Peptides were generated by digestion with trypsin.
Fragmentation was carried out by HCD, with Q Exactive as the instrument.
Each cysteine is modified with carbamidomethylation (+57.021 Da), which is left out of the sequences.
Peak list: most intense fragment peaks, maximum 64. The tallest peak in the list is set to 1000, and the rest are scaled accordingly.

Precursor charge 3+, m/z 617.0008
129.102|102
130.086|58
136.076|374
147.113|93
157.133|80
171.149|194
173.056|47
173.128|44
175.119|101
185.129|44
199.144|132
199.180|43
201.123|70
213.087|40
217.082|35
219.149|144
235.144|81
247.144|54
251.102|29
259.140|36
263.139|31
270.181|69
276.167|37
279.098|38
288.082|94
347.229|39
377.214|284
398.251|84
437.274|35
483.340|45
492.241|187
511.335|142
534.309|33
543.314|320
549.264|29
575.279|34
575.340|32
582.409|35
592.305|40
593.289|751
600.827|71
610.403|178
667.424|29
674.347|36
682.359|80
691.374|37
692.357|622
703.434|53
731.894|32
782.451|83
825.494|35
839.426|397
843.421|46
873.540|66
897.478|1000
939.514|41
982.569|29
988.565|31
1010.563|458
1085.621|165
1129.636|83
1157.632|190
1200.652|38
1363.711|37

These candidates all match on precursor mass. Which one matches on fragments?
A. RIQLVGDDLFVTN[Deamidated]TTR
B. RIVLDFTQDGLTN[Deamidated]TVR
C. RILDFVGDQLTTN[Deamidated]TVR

Pick A, RIQLVGDDLFVTN[Deamidated]TTR.

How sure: secure
Marked peaks: 173.056 (int GD) | 173.128 (int VT-CO) | 175.119 (y1) | 201.123 (int VT) | 217.082 (int TN[Deamidated]) | 219.149 (int FV-CO) | 247.144 (int FV) | 259.140 (y2-NH3) | 270.181 (int LVG) | 276.167 (y2) | 288.082 (int GDD) | 377.214 (y3) | 398.251 (b3) | 483.340 (a4) | 492.241 (y4) | 511.335 (b4) | 575.279 (y5-H2O) | 582.409 (a5) | 593.289 (y5) | 610.403 (b5) | 667.424 (b6) | 674.347 (y6-H2O) | 692.357 (y6) | 782.451 (b7) | 839.426 (y7) | 897.478 (b8) | 982.569 (a9) | 1010.563 (b9) | 1129.636 (a10) | 1157.632 (b10)